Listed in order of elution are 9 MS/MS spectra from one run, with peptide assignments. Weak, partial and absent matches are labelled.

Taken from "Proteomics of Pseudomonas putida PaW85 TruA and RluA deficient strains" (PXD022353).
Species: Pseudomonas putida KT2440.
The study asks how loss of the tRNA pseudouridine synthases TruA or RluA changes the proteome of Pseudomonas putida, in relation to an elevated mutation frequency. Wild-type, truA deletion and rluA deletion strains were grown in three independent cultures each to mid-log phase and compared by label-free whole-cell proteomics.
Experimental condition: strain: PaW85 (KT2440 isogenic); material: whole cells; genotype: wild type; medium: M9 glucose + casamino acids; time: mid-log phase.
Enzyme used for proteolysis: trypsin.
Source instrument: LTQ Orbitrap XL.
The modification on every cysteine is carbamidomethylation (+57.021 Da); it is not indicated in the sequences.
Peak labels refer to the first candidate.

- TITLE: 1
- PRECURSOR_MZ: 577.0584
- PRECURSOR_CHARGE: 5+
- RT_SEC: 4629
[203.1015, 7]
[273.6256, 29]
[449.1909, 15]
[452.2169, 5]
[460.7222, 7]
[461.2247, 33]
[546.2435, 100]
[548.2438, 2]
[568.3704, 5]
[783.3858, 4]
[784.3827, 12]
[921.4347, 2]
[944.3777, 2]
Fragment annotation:
* 449.1909 = y(3)
* 546.2435 = y(4)
* 273.6256 = y(4)++
* 203.1015 = b(2)
Putative peptide: TTLNGEGLQHEDGHSHMM[+15.9949]AGTIPNCR at M+2
Conf.: 0.30
Also possible: TTLNGEGLQHEDGHSHM[+15.9949]MAGTIPNCR at M+2 (confidence 0.25)
Localization is not certain.

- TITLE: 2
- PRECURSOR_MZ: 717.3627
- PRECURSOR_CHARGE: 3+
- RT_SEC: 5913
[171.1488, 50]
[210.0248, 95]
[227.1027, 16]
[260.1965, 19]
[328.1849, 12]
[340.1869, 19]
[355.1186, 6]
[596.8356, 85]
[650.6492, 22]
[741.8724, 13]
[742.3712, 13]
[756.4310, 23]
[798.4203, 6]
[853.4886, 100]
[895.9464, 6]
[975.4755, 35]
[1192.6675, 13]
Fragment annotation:
* 260.1965 = y(2)
* 756.4310 = y(6)
* 741.8724 = y(13)++
* 798.4203 = y(14)++
* 975.4755 = y(17)++
* 650.6492 = y(17)+++
* 171.1488 = a(2)
* 355.1186 = internal CGH
* 742.3712 = y(13)++ isotope
Putative peptide: VVCGHIGGMSEHKGYYLLK at M+2
Conf.: 0.90
Modifications: only the fixed ones | Intensity explained: 35% | Backbone bonds with an ion: 5 of 18 | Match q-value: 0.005 | Protein match: Glycosyl transferase (PP_1786, Q88LZ0) | Position in protein: 969-987

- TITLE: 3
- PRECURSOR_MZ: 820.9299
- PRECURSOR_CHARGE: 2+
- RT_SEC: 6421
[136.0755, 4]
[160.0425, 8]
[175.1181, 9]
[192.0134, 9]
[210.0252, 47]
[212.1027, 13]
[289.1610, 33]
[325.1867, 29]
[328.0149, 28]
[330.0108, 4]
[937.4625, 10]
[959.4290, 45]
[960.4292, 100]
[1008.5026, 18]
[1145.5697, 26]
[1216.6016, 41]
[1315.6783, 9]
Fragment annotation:
* 175.1181 = y(1)
* 289.1610 = y(2)
* 937.4625 = y(8)
* 1008.5026 = y(9)
* 1145.5697 = y(10)
* 1216.6016 = y(11)
* 1315.6783 = y(12)
* 212.1027 = b(2)
* 325.1867 = b(3)
* 136.0755 = imm Y
Putative peptide: NPLVAHAAIYSVDNR at M+1
Conf.: 0.99
Modifications: none | Intensity explained: 45% | Backbone bonds with an ion: 8 of 14 | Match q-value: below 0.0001 | Protein match: Histidine kinase (PP_4910, Q88DB7) | Position in protein: 99-113

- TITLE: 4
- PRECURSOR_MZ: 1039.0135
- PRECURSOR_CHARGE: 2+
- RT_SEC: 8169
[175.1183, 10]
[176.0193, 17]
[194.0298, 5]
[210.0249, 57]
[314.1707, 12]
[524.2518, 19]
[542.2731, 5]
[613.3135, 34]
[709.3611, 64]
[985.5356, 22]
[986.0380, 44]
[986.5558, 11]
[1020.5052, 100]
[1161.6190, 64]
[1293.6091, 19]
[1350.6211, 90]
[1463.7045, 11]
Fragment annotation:
* 175.1183 = y(1)
* 524.2518 = y(4)
* 709.3611 = y(6)
* 1020.5052 = y(9)
* 1293.6091 = y(12)
* 1350.6211 = y(13)
* 1463.7045 = y(14)
* 314.1707 = b(3)
* 542.2731 = b(5)
* 613.3135 = b(6)
Putative peptide: LAELDALGGTDPVDGKGYER at M+1
Conf.: 0.90
Modifications: none | Intensity explained: 62% | Backbone bonds with an ion: 9 of 19 | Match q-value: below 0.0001 | Protein match: High-affinity zinc uptake system protein ZnuA (PP_0120, Q88RK9) | Position in protein: 267-286

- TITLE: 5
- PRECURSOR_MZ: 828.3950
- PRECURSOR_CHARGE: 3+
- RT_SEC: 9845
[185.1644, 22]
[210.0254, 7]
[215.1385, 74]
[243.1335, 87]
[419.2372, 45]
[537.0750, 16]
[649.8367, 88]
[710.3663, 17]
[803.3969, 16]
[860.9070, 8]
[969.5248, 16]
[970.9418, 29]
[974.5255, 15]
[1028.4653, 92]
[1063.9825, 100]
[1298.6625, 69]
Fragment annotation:
* 419.2372 = y(3)
* 710.3663 = y(12)++
* 803.3969 = y(14)++
* 860.9070 = y(15)++
* 970.9418 = y(17)++
* 1028.4653 = y(18)++
* 1063.9825 = y(19)++
* 243.1335 = b(2)
* 215.1385 = a(2)
Putative peptide: ELIAN[+0.9840]GYDADATEVRVETDFPR at M+1
Conf.: 0.90
Modifications: deamidation on N5 | Intensity explained: 67% | Backbone bonds with an ion: 8 of 21 | Protein match: ATP-binding protein (PP_3988, Q88FU4) | Position in protein: 60-81

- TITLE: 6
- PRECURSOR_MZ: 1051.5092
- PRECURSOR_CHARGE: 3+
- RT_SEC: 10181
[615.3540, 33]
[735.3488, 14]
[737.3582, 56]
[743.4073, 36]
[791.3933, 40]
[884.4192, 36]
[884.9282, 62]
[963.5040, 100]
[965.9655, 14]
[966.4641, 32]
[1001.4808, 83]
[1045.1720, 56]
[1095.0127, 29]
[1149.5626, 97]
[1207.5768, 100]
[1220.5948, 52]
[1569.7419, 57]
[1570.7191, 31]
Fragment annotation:
* 615.3540 = y(7)
* 743.4073 = y(8)
* 963.5040 = y(10)
* 1149.5626 = y(12)
* 1220.5948 = y(13)
* 1569.7419 = y(16)
* 1207.5768 = y(22)++
* 737.3582 = b(7)
* 791.3933 = b(13)++
* 884.4192 = b(15)++
* 965.9655 = b(16)++
* 1001.4808 = b(17)++
* 1045.1720 = parent-NH3+++
* 884.9282 = b(15)++ isotope
* 966.4641 = b(16)++ isotope
Putative peptide: IGDLSNHPYREWIGEYAGEGYQGVAAAAR at M+2
Conf.: 0.90
Modifications: none | Intensity explained: 92% | Backbone bonds with an ion: 8 of 28 | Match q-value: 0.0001 | Protein match: Aminopyrimidine aminohydrolase (PP_3186, Q88I16) | Position in protein: 149-177

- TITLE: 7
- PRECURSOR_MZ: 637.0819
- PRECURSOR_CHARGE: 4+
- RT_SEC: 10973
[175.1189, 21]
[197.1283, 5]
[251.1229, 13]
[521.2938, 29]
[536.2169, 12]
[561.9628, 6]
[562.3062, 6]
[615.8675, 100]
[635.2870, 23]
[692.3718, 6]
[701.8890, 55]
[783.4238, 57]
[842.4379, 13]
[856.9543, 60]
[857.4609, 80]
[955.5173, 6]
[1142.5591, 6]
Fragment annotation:
* 615.8675 = y(11)++
* 701.8890 = y(13)++
* 783.4238 = y(14)++
* 856.9543 = y(15)++
* 536.2169 = b(4)
* 635.2870 = b(5)
* 251.1229 = a(2)
* 197.1283 = internal VP
* 857.4609 = y(15)++ isotope
Putative peptide: MFEQVPVFYGDPLRPEVLHAAK at M+2
Conf.: 0.90
Modifications: none | Intensity explained: 82% | Backbone bonds with an ion: 6 of 21 | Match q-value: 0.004 | Protein match: Glutathione-regulated potassium/H+ antiporter (kefB-III, Q88CD5) | Position in protein: 447-468

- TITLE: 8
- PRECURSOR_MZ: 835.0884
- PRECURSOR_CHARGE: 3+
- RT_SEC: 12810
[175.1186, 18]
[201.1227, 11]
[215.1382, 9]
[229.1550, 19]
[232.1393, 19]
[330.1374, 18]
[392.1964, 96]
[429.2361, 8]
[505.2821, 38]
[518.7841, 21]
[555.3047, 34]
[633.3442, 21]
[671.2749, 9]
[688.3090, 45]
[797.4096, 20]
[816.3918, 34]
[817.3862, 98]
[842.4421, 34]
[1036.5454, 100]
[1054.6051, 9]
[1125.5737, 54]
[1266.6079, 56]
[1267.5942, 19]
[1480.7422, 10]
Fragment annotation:
* 175.1186 = y(1)
* 555.3047 = y(5)
* 1036.5454 = y(10)
* 518.7841 = y(10)++
* 1266.6079 = y(12)
* 1480.7422 = y(14)
* 797.4096 = y(15)++
Putative peptide: VGEAEYFIITIDDPEAAIHTAAR at M+1
Conf.: 0.90
Modifications: none | Intensity explained: 32% | Backbone bonds with an ion: 6 of 22 | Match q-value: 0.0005 | Protein match: Glutathione-regulated potassium/H+ antiporter (kefB-III, Q88CD5) | Position in protein: 469-491

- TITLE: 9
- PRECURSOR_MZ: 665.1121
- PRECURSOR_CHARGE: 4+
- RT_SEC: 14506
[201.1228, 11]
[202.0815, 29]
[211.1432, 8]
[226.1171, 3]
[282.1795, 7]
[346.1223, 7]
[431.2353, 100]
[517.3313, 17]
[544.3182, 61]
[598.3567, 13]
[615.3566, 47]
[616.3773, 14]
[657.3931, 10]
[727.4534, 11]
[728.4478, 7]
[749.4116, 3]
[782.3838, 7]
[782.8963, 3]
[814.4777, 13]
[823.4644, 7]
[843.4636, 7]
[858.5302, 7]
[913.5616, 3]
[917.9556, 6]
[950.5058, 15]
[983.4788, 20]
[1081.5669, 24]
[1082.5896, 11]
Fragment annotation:
* 431.2353 = y(4)
* 544.3182 = y(5)
* 615.3566 = y(6)
* 728.4478 = y(7)
* 843.4636 = y(8)
* 598.3567 = b(5)
* 823.4644 = b(7)
* 201.1228 = internal IS
* 202.0815 = internal NS
* 226.1171 = internal PQ
* 346.1223 = internal TED
Putative peptide: IKQLDPQINSFISVTEDLALGQAR at M+1
Conf.: 0.50
Also possible: IKQLDPQINSFISITDDLALGQAR at M+1 (confidence 0.40)
Different peptides fit this precursor.